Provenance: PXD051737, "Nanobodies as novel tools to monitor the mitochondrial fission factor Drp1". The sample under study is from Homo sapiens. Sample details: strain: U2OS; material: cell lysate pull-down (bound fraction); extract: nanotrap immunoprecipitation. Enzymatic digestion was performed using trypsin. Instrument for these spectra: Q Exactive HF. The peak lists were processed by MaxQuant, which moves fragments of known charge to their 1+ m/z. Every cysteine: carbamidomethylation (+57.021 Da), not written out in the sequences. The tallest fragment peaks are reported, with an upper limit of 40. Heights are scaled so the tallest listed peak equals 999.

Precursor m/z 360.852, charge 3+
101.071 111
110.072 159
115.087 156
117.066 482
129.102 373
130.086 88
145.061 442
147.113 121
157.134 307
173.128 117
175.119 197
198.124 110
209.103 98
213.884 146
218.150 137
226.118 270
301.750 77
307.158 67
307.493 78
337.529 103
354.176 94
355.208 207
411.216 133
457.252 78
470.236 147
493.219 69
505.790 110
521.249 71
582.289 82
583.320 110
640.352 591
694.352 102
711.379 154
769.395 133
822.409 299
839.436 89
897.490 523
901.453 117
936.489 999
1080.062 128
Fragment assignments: {"y(1) +K": 147.113, "y(2) +A": 218.150, "y(3) +H": 355.208, "y(4) +D": 470.236, "y(5) +I": 583.320, "y(6) +Q": 711.379, "y(7) +Q": 839.436, "y(8) +P": 936.489, "b(2) +GS": 145.061, "y(1)-H2O": 129.102, "y(1)-NH3": 130.086, "y(6)-NH3": 694.352, "y(7)-NH3": 822.409, "y(7)-H2O^2+": 411.216, "a(2)": 117.066, "internal-PQ-CO": 198.124, "internal-HA": 209.103, "internal-PQ": 226.118, "internal-PQQ": 354.176, "internal-PQQID": 582.289, "immonium Q": 101.071, "immonium H": 110.072}
Ranked matches: {"GSPQQIDHAK": 0.99}
Modified residues: none
Calculated mass: 1079.5360 Da
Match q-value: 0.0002
Protein: Far upstream element-binding protein 2 (KHSRP, Q92945)
Organism: Homo sapiens
Neutral mass: 1079.534 Da